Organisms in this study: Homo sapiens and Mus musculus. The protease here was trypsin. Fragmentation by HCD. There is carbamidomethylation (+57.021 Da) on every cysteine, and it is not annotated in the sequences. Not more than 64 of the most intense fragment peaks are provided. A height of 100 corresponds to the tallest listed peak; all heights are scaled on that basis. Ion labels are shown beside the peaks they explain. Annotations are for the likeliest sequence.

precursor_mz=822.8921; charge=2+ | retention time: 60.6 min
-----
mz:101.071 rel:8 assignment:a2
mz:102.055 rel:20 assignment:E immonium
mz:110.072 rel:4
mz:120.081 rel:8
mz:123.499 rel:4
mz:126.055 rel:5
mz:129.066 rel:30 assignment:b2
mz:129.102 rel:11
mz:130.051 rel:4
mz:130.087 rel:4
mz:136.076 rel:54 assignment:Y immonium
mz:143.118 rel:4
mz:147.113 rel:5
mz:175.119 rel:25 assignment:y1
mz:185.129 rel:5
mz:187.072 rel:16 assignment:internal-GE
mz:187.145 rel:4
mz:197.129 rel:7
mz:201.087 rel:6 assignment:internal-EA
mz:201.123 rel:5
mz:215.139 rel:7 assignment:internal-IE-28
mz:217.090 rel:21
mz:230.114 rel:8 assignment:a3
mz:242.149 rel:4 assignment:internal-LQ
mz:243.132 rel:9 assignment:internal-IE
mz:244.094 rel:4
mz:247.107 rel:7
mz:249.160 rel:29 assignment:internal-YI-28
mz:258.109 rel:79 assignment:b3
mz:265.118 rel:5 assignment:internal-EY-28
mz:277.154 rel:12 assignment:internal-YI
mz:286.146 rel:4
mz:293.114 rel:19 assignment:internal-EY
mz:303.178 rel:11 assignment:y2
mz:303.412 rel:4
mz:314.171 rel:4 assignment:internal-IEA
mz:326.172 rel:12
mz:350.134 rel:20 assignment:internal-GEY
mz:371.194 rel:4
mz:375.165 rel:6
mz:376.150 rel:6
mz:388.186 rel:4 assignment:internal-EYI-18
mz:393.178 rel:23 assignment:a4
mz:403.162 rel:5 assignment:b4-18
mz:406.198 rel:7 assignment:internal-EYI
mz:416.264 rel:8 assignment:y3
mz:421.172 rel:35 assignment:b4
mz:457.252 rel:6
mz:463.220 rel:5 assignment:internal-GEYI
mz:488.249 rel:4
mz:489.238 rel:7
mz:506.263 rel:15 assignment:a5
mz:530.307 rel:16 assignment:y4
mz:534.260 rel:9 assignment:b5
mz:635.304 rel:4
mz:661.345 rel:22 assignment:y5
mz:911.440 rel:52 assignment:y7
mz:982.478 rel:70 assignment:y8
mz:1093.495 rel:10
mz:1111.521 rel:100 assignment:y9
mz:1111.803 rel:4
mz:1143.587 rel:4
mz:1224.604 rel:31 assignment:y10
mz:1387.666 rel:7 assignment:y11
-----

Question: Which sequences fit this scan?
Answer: AGEYIEASYMNLQR [99%]